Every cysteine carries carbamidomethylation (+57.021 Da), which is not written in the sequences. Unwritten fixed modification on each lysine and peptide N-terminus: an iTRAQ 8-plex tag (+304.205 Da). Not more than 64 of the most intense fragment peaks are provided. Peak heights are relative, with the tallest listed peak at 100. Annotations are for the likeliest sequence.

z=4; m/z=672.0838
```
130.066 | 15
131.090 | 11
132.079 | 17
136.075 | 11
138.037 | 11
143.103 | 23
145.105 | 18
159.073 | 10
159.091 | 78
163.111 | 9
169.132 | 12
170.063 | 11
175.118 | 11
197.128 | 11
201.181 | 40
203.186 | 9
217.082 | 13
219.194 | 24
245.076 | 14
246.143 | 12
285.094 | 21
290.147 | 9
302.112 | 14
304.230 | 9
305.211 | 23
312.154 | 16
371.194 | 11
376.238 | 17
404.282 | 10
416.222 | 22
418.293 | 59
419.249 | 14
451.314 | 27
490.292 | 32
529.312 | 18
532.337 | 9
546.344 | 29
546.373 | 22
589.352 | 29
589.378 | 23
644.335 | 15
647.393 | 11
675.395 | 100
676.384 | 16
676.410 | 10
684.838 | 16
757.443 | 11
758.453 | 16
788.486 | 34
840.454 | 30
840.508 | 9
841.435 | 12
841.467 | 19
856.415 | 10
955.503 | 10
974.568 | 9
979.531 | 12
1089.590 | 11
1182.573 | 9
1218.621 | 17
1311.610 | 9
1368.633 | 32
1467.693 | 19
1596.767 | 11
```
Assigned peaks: imm W (159.091), tag ion (305.211), b1 (418.293), y1 (451.314), b2 (546.344), a3 (647.393), b3 (675.395), y9^2 (684.838), b4 (788.486), y12^2 (856.415), b5 (974.568), b6 (1089.590), y7 (1182.573), b7 (1218.621), y8 (1311.610), y9 (1368.633), y10 (1467.693), y11 (1596.767)
Assignment: LQEIWDEVGESDEERDK
P(correct): 0.99
Bond coverage: 11 of 16 | Neutral mass: 2684.306 Da | Stretches of unproven order: S11-D16
Looks chimeric with: AGGVPAWLDPVDIPSGR/3 at m/z 671.03, with y1 (175.118), y4 (416.222), b3 (490.292), y6 (644.335), b6 (757.443), y8 (840.454)

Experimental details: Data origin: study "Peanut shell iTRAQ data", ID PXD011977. The material is from Arachis hypogaea. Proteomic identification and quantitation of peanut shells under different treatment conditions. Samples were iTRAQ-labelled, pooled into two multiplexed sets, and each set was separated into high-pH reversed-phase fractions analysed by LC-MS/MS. Recorded for this sample: run type: fraction series; material: shell; extract: high-pH reversed-phase peptide fraction; itraq channels: mixed treatment conditions. For digestion, trypsin was used. The experiment used TripleTOF 5600 as its mass spectrometer.